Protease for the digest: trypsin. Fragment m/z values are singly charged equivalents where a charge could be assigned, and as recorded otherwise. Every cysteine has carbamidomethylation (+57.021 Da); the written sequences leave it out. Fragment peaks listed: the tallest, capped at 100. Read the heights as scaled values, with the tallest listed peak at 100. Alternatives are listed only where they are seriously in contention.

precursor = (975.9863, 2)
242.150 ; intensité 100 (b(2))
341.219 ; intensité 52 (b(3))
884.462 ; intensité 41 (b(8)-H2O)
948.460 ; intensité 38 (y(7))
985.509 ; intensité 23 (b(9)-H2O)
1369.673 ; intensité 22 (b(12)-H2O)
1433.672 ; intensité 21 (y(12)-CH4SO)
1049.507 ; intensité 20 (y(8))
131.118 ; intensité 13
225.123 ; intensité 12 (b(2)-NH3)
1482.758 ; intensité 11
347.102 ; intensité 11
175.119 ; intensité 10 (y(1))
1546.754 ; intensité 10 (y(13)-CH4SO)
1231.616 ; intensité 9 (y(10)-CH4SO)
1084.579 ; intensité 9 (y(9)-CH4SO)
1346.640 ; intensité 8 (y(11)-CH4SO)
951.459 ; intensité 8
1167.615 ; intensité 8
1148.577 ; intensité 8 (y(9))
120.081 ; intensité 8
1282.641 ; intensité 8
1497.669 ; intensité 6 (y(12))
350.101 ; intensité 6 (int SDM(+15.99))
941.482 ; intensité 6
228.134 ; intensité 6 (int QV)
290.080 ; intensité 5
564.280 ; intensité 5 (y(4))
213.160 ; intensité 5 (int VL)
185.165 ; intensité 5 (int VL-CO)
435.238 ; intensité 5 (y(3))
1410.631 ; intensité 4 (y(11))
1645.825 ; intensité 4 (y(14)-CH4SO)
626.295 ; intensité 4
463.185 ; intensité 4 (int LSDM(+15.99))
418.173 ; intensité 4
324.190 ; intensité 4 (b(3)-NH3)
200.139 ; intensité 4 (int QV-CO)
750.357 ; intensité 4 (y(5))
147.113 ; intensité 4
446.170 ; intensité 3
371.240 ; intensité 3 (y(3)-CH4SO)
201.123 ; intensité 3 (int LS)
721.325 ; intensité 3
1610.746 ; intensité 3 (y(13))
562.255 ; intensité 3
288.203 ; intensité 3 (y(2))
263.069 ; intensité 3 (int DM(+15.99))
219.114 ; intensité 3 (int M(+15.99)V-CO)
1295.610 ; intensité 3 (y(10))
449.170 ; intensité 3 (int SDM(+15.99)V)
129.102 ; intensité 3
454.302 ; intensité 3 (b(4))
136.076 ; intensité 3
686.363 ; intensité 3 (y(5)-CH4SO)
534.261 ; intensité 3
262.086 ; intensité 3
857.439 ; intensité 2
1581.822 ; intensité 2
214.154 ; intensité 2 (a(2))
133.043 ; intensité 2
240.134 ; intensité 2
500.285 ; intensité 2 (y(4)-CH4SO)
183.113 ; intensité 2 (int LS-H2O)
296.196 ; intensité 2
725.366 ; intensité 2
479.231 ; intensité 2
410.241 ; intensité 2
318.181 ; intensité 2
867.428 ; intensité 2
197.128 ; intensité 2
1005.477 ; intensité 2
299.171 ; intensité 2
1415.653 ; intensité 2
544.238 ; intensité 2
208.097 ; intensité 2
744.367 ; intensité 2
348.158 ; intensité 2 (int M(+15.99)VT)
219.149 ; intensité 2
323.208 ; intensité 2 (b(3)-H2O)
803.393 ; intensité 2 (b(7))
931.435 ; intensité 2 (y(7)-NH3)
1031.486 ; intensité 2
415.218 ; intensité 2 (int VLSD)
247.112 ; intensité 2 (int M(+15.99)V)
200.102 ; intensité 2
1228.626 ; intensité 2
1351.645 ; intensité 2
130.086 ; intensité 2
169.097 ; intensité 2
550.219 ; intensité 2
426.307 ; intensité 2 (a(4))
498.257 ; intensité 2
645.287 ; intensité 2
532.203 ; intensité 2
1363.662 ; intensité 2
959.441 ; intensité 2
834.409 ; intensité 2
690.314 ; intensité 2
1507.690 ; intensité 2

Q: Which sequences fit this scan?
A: IQVLSDM(+15.99)VTPTWEM(+15.99)IR [confident]

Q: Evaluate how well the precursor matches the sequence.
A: m/z calculated: 975.9868. Resulting error: -0.5 ppm.

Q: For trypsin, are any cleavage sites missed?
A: It has none.